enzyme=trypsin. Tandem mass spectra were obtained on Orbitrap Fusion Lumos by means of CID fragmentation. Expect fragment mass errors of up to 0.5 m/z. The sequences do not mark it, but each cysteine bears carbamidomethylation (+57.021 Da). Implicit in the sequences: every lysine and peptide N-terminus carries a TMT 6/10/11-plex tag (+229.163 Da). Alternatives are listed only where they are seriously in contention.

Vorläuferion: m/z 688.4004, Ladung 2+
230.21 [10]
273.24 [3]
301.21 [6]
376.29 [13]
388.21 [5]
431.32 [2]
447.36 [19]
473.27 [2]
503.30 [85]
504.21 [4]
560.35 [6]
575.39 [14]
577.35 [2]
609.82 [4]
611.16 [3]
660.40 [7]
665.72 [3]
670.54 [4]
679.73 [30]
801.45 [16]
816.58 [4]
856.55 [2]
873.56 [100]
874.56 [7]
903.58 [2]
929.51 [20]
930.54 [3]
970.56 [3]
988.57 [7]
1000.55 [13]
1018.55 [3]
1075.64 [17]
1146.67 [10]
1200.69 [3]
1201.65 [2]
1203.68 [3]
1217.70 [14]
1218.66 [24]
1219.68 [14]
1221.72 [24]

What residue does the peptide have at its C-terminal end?
K, lysine.

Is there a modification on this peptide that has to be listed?
No.

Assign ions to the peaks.
376.29 is y1 +K, 447.36 is y2 +A, 575.39 is y3 +Q, 816.58 is y5 +QL, 873.56 is y6 +G, 988.57 is y7 +D, 1075.64 is y8 +S, 301.21 is b1 +A, 388.21 is b2 +S, 503.30 is b3 +D, 560.35 is b4 +G, 801.45 is b6 +QL, 929.51 is b7 +Q, 1000.55 is b8 +A, 856.55 is y6-NH3, 970.56 is y7-H2O, 273.24 is a1, 660.40 is a5, 679.73 is precursor-H2O(2+), 504.21 is b3 13C, 874.56 is y6 13C, 930.54 is b7 13C

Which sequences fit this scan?
ASDGQLQAK
Match probability: 0.99

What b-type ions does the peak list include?
b1, b2, b3, b4, b6, b7 and b8.